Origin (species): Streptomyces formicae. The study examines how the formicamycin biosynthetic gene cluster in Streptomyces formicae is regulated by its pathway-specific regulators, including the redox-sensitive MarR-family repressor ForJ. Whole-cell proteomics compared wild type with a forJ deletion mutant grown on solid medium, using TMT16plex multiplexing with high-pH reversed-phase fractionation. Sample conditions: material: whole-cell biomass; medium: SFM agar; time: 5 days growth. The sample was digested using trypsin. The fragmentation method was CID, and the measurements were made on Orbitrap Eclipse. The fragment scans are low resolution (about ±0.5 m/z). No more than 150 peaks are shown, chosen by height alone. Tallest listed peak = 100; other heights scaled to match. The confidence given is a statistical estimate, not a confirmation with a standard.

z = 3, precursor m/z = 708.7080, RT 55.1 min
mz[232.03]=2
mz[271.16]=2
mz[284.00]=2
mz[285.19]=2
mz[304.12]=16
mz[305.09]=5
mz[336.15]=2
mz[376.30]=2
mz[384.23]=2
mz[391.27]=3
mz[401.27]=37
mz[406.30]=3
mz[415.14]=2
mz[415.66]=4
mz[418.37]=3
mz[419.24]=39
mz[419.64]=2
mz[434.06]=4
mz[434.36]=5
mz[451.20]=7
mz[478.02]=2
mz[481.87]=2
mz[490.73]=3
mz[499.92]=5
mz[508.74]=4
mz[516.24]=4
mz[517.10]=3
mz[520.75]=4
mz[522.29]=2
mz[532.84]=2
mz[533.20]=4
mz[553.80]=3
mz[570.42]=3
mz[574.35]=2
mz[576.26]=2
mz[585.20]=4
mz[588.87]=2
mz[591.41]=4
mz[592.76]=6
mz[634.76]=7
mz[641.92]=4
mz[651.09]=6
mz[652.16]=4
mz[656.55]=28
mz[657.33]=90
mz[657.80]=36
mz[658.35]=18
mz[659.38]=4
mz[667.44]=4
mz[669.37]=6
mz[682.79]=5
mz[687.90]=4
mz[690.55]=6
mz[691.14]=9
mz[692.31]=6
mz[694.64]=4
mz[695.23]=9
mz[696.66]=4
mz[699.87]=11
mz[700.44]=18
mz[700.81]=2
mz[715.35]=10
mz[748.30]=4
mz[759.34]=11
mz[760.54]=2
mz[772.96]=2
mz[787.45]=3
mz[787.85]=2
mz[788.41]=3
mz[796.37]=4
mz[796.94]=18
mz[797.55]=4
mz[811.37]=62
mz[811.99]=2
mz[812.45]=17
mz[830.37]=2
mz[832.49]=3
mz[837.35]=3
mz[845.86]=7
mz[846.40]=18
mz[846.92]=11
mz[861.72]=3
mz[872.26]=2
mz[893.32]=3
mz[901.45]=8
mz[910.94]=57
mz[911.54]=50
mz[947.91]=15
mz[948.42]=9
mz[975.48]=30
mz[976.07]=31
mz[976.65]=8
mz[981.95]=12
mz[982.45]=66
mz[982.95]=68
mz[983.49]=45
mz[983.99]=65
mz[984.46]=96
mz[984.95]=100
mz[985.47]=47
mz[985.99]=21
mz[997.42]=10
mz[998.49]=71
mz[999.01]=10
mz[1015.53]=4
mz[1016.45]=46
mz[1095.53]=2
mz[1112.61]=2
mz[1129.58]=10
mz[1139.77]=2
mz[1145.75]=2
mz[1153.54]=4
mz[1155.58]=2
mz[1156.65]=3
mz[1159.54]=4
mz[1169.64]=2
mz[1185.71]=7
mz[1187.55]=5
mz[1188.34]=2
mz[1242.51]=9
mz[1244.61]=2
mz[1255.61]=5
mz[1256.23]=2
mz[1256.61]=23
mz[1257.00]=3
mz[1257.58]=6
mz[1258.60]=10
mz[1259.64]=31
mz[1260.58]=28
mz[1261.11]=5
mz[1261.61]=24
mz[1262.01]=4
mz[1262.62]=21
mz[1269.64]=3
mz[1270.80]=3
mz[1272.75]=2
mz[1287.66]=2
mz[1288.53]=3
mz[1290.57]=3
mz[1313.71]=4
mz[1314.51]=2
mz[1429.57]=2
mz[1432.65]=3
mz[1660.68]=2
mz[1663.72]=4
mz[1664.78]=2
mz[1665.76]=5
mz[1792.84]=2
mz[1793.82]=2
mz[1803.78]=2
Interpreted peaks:
* 304.12 = y2
* 695.23 = y5
* 1256.61 = y7
* 1313.71 = y8
* 657.33 = y8 2+
* 796.37 = y10 2+
* 434.36 = b1
* 533.20 = b2
* 811.37 = b4
* 651.09 = b6 2+
* 846.92 = b9 2+
* 910.94 = b10 2+
* 975.48 = b11 2+
* 715.35 = b7 2+ or y9 2+
* 1314.51 = y8 iso1
Rank 1: [+304.2071]-EVYDGK[+304.2071]EYVEER (prob. 99%)
Molecular formula: C82[13C]14H148N18[15N]4O31
Precursor mass error: -0.5 ppm
Bonds covered: 9 of 11
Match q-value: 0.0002
Source protein: CTP synthase (pyrG, A0A291Q5H8)
Species: Streptomyces formicae
Measured neutral mass: 2123.102 Da